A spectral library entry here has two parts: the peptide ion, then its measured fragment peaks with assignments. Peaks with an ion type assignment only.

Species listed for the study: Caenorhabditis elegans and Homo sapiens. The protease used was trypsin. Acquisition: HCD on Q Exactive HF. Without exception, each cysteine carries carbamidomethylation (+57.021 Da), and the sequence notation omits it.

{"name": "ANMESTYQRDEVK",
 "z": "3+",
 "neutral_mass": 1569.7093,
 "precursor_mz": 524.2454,
 "mz_array": [129.102, 130.087, 136.076, 147.113, 158.092, 169.061, 186.088, 246.181, 300.098, 469.240, 519.765, 563.282, 618.797, 627.802, 693.321, 774.411, 937.481, 1125.563],
 "intensity_array": [64, 58, 22, 100, 14, 31, 58, 30, 17, 9, 13, 40, 9, 19, 11, 9, 10, 14],
 "annotation": ["y1-H2O", "y1-NH3", "imm(Y)", "y1", "a2", "b2-NH3", "b2", "y2", "b3-NH3", "y7++", "y8++", "y9++", "y10-H2O++", "y10++", "y11++", "y6", "y7", "y9"]}
Match confidence: 99%

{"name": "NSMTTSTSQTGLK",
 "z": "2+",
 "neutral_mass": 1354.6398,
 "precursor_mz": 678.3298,
 "mz_array": [101.072, 104.053, 129.103, 130.087, 147.113, 174.087, 202.083, 315.112, 317.220, 418.268, 633.358, 734.407, 821.437, 922.488, 1023.534, 1154.568],
 "intensity_array": [27, 61, 97, 42, 100, 41, 75, 19, 17, 30, 24, 19, 41, 42, 59, 18],
 "annotation": ["imm(Q)", "imm(M)", "y1-H2O", "y1-NH3", "y1", "a2", "b2", "b3-H2O", "y3", "y4", "y6", "y7", "y8", "y9", "y10", "y11"]}
Match confidence: 98%

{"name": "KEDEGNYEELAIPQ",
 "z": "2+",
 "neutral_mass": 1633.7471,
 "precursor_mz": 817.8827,
 "mz_array": [130.050, 136.076, 147.076, 183.149, 211.144, 226.119, 227.102, 244.129, 258.145, 357.215, 502.213, 673.283, 836.353, 965.394, 1094.429, 1207.520, 1250.552, 1260.539, 1278.549, 1374.613, 1391.635],
 "intensity_array": [4, 5, 19, 2, 2, 2, 7, 100, 2, 2, 1, 1, 2, 2, 5, 4, 2, 2, 9, 1, 6],
 "annotation": ["y1-NH3", "imm(Y)", "y1", "int IP-CO", "int IP", "y2-H2O", "y2-NH3", "y2", "b2", "y3", "b4", "b6", "b7", "b8", "b9", "b10", "a11", "b11-H2O", "b11", "b12-NH3", "b12"]}
Match confidence: 99%

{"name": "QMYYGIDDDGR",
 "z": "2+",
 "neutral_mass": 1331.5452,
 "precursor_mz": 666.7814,
 "mz_array": [101.071, 104.053, 136.076, 175.119, 232.112, 232.141, 242.096, 330.145, 347.168, 577.225, 747.329, 910.394, 1073.451],
 "intensity_array": [33, 9, 100, 25, 13, 34, 14, 11, 15, 12, 36, 21, 19],
 "annotation": ["a1", "imm(M)", "imm(Y)", "y1", "a2", "y2", "b2-H2O", "y3-NH3", "y3", "y5", "y7", "y8", "y9"]}
Match confidence: 99%

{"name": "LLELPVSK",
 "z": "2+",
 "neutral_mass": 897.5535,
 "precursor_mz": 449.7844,
 "mz_array": [70.066, 72.081, 84.045, 84.081, 86.097, 102.056, 129.102, 130.086, 147.113, 169.134, 183.150, 197.128, 199.181, 211.144, 215.138, 216.135, 227.175, 234.145, 243.134, 284.160, 340.188, 356.219, 430.266, 543.352, 654.383, 672.395, 785.477],
 "intensity_array": [12, 17, 5, 7, 100, 4, 11, 6, 11, 6, 2, 7, 32, 2, 5, 3, 8, 13, 6, 4, 2, 2, 23, 5, 2, 7, 3],
 "annotation": ["imm(P)", "imm(V)", "imm(E-H2O)", "imm(K-NH3)", "imm(L/I)", "imm(E)", "y1-H2O", "y1-NH3", "y1", "int PV-CO", "int LP-CO", "int PV", "a2", "int LP", "int LE-CO", "y2-H2O", "b2", "y2", "int LE", "int PVS", "int ELP", "b3", "y4", "y5", "y6-H2O", "y6", "y7"]}
Match confidence: 99%

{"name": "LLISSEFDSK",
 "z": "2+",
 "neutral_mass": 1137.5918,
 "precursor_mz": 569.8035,
 "mz_array": [84.045, 84.081, 86.097, 102.055, 120.081, 129.102, 130.087, 147.113, 199.181, 227.175, 234.145, 349.171, 496.242, 712.316, 799.348, 912.435],
 "intensity_array": [13, 12, 100, 17, 37, 20, 11, 22, 45, 24, 10, 6, 5, 3, 13, 11],
 "annotation": ["imm(E-H2O)", "imm(K-NH3)", "imm(L/I)", "imm(E)", "imm(F)", "y1-H2O", "y1-NH3", "y1", "a2", "b2", "y2", "y3", "y4", "y6", "y7", "y8"]}
Match confidence: 99%